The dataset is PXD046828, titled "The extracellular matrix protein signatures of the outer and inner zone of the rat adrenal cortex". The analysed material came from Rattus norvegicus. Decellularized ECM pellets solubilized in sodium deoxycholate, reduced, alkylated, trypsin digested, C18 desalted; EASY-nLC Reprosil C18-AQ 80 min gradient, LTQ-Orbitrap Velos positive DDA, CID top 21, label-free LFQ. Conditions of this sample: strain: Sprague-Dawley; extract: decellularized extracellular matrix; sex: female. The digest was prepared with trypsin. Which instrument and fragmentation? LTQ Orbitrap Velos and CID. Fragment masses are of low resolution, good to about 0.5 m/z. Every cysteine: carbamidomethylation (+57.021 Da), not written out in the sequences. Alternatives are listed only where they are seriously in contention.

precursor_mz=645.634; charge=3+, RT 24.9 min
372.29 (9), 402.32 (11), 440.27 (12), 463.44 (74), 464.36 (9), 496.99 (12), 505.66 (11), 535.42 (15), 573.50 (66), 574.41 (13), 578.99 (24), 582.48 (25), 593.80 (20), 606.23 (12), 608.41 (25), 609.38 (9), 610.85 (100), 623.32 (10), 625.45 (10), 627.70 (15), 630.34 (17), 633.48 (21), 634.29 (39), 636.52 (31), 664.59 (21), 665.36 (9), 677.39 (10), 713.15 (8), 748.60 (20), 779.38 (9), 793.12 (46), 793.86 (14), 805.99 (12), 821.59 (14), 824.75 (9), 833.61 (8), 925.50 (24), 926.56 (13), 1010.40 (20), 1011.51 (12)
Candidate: DGPP[Oxidation]GPAGNSGSP[Oxidation]GNP[Oxidation]GVAGPK (35%)
Observed mass: 1933.880 Da
Ions assigned:
372.29,y4
925.50,y10
463.44,y10^2
535.42,y12^2
578.99,y13^2
664.59,y15^2
748.60,y17^2
833.61,y19^2
440.27,b5
608.41,b7
779.38,b9
1010.40,b12
505.66,b12^2
623.32,y7-18
609.38,b7+i
926.56,y10+i
1011.51,b12+i